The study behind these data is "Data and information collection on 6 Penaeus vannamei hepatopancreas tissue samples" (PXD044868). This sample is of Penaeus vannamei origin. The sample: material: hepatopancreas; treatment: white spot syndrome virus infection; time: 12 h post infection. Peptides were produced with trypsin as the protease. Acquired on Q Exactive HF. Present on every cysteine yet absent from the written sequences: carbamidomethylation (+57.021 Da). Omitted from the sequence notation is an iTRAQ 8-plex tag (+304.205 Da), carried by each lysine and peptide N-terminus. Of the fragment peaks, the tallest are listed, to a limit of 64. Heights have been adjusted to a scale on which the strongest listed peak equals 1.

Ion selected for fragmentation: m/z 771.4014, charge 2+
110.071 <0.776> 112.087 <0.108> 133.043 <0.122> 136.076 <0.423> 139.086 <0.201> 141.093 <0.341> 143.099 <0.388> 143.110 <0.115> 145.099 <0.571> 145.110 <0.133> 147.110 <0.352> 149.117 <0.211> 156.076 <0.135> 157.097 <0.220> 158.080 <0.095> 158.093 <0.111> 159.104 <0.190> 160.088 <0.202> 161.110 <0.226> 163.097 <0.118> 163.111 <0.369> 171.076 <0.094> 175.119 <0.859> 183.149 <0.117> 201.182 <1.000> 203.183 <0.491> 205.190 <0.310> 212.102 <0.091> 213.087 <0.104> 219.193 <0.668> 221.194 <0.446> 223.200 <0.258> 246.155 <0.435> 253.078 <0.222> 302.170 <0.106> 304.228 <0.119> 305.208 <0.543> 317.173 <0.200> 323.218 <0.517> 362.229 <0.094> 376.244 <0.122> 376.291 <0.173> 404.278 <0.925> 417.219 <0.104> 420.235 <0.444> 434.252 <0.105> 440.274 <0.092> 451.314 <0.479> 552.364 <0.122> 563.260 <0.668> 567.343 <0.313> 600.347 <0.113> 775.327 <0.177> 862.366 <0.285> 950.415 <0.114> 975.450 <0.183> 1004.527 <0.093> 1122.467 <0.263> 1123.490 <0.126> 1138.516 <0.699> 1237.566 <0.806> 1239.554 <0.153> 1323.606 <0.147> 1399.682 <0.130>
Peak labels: 112.087 [imm. R-NH3] | 136.076 [imm. Y] | 158.093 [y1-NH3] | 175.119 [y1] | 246.155 [y2] | 376.291 [a1] | 404.278 [b1] | 563.260 [y5] | 567.343 [b2] | 775.327 [y7] | 862.366 [y8] | 975.450 [y9] | 1138.516 [y10]
Best match: VYISPDMGEAR
Match confidence: high
Also possible: none found
Modified residues: only the fixed ones | Elemental formula: C60[13C]7H108N17[15N]O21S | Calculated mass: 1540.7862 Da | Precursor mass error: +1.3 ppm | Cleavages seen: 7 of 10 | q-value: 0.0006 | Protein match: Putative filamin-A isoform X4 (C7M84_021889, A0A3R7Q393) | Residues: 596-606 | Organism: Penaeus vannamei | Observed mass: 1540.788 Da | Order taken from the database: P5-D6, M7-E9